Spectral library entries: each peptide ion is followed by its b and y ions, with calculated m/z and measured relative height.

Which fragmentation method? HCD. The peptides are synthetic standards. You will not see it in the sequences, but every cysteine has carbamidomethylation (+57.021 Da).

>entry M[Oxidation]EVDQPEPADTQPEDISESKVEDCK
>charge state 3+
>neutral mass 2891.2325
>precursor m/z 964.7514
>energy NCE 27
idx	peak_mz	Int. [%]	label
1	1137.508	100	y20^2
2	1024.460	38	y18^2
3	376.154	19	b3
4	1259.050	18	y22^2
5	768.348	18	y13^2
6	277.085	17	b2
7	619.239	14	b5
8	307.143	10	y2
9	491.181	9	b4
10	882.901	6	y15^2
11	832.378	6	y14^2
12	1308.584	3	y23^2
13	845.335	3	b7
14	1357.558	3	b12
15	865.408	2	y7
16	940.415	2	y16^2
17	1535.689	2	y13
18	1081.483	2	y9
19	1088.981	2	y19^2
20	1201.537	2	y21^2
21	1013.424	2	b9
$$$$

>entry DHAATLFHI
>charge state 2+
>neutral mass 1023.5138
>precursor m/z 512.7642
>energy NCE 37
idx	peak_mz	Int. [%]	label
1	253.093	100	b2
2	269.161	67	y2
3	324.130	32	b3
4	496.215	16	b5
5	416.229	13	y3
6	395.167	12	b4
7	609.299	12	b6
8	772.435	6	y7
9	756.367	6	b7
10	701.398	4	y6
11	630.361	3	y5
12	529.313	3	y4
13	455.251	2	y8^2
14	132.102	2	y1
15	447.217	1	b8^2
$$$$

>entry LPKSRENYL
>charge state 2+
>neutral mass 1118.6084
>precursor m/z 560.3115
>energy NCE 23
idx	peak_mz	Int. [%]	label
1	503.769	100	y8^2
2	494.764	44	b8^2
3	455.243	37	y7^2
4	909.479	19	y7
5	781.384	11	y6
6	1006.532	9	y8
7	211.144	8	b2
8	339.239	4	b3
9	825.458	4	b7
10	295.165	3	y2
11	413.233	3	b7^2
12	988.521	2	b8
13	582.372	2	b5
14	694.352	2	y5
$$$$

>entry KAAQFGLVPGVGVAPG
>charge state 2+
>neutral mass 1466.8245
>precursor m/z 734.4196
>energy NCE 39
idx	peak_mz	Int. [%]	label
1	173.092	100	y2
2	815.477	26	b8
3	244.129	13	y3
4	716.409	11	b7
5	1125.641	7	b12
6	969.552	7	b10
7	546.303	2	b5
8	603.325	2	b6
9	399.235	2	b4
10	271.176	2	b3
11	653.362	2	y8
12	1068.620	1	b11
13	1295.747	1	b14
14	485.279	1	b10^2
15	200.139	1	b2
16	408.242	1	b8^2
17	1224.710	1	b13
18	912.530	1	b9
19	456.769	1	b9^2
20	1069.604	1	y12
21	752.430	1	y9
22	563.324	1	b12^2
23	499.287	1	y6
$$$$

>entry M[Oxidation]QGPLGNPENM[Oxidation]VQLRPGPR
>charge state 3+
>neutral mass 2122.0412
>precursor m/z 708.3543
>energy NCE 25
idx	peak_mz	Int. [%]	label
1	924.481	100	y17^2
2	895.970	63	y16^2
3	705.370	49	y12^2
4	790.902	44	y14^2
5	276.101	36	b2
6	333.123	19	b3
7	762.391	12	y13^2
8	847.444	5	y15^2
9	543.260	5	b5
10	988.510	5	y18^2
11	714.324	4	b7
12	592.322	3	y10^2
13	426.246	2	y4
14	600.281	2	b6
15	656.843	1	y11^2
16	291.677	1	y5^2
17	412.248	1	y7^2
18	535.300	1	y9^2
19	849.409	1	b15^2
20	175.119	1	y1
21	1183.636	1	y10
22	897.935	1	b16^2
$$$$

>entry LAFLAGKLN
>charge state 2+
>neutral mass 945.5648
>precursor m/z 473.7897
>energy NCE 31
idx	peak_mz	Int. [%]	label
1	502.298	100	y5
2	185.128	58	b2
3	332.197	45	b3
4	615.382	44	y6
5	431.261	42	y4
6	762.451	28	y7
7	833.488	12	y8
8	374.240	12	y3
9	133.061	11	y1
10	246.145	11	y2
11	701.434	7	b7
12	445.281	4	b4
13	308.195	3	y6^2
14	814.519	3	b8
15	381.729	2	y7^2
$$$$

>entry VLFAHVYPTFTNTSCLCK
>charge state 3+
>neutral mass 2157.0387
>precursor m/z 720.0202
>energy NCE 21
idx	peak_mz	Int. [%]	label
1	882.381	100	y7
2	667.290	88	y5
3	830.456	88	b7
4	768.338	78	y6
5	983.428	69	y8
6	664.802	52	y11^2
7	746.385	49	b13^2
8	492.218	49	y8^2
9	1028.556	47	b9
10	638.840	41	b11^2
11	1175.625	40	b10
12	307.143	31	y2
13	565.752	31	y9^2
14	514.782	29	b9^2
15	213.160	28	b2
16	147.113	28	y1
17	973.450	26	y16^2
18	580.258	24	y4
19	1130.497	22	y9
20	588.316	19	b10^2
21	667.393	18	b6
22	441.694	14	y7^2
23	464.258	14	b8^2
24	420.228	13	y3
25	384.673	10	y6^2
26	695.861	8	b12^2
27	568.324	8	b5
28	1276.672	7	b11
29	415.732	6	b7^2
30	1231.545	6	y10
31	360.228	5	b3
32	926.459	4	b16^2
$$$$

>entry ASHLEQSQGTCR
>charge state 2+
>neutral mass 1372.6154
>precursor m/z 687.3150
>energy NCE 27
idx	peak_mz	Int. [%]	label
1	608.280	100	y10^2
2	965.411	67	y8
3	1078.495	43	y9
4	296.135	40	b3
5	836.368	28	y7
6	708.309	27	y6
7	651.796	26	y11^2
8	538.262	26	b5
9	409.219	16	b4
10	666.321	8	b6
11	175.119	6	y1
$$$$

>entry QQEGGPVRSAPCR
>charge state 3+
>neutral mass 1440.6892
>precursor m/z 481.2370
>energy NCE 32
idx	peak_mz	Int. [%]	label
1	593.293	100	y11^2
2	528.772	92	y10^2
3	471.751	25	y8^2
4	432.202	19	y3
5	500.261	18	y9^2
6	657.323	11	y12^2
7	590.271	10	y5
8	373.690	8	y6^2
9	175.119	6	y1
10	423.224	4	y7^2
11	503.239	3	y4
12	216.605	2	y3^2
13	634.296	2	b12^2
14	257.124	2	b2
15	335.150	1	y2
$$$$

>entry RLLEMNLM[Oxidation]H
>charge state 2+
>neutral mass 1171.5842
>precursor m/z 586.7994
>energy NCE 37
idx	peak_mz	Int. [%]	label
1	156.077	100	y1
2	757.403	47	b6
3	870.487	24	b7
4	512.319	17	b4
5	643.360	13	b5
6	1017.522	6	b8
7	303.112	5	y2
8	383.277	3	b3
9	435.747	2	b7^2
10	270.192	1	b2
11	379.205	1	b6^2
$$$$

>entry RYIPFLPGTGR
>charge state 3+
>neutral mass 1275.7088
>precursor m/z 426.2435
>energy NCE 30
idx	peak_mz	Int. [%]	label
1	487.262	100	y5
2	677.377	73	b5
3	244.135	47	y5^2
4	433.256	32	b3
5	390.210	29	y4
6	790.461	12	b6
7	333.188	5	y3
8	175.119	4	y1
9	265.658	4	b4^2
10	600.346	3	y6
11	217.132	2	b3^2
12	232.140	1	y2
13	530.309	1	b4
14	320.172	1	b2
15	300.677	1	y6^2
$$$$

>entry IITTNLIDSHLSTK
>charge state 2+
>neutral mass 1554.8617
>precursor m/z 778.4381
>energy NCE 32
idx	peak_mz	Int. [%]	label
1	900.479	100	y8
2	1329.701	90	y12
3	787.394	76	y7
4	227.175	71	b2
5	1013.563	56	y9
6	672.367	48	y6
7	1127.605	46	y10
8	1228.653	45	y11
9	665.354	30	y12^2
10	335.193	24	y3
11	147.113	20	y1
12	448.277	19	y4
13	543.314	15	b5
14	328.223	13	b3
15	614.830	12	y11^2
16	585.336	12	y5
17	248.160	10	y2
18	564.306	9	y10^2
19	507.285	7	y9^2
$$$$

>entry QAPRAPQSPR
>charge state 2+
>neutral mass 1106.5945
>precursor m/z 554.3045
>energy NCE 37
idx	peak_mz	Int. [%]	label
1	584.315	100	y5
2	655.352	100	y6
3	454.757	60	y8^2
4	175.119	58	y1
5	836.437	52	b8
6	272.172	21	y2
7	200.103	21	b2
8	453.257	21	b4
9	749.405	20	b7
10	524.294	15	b5
11	908.506	14	y8
$$$$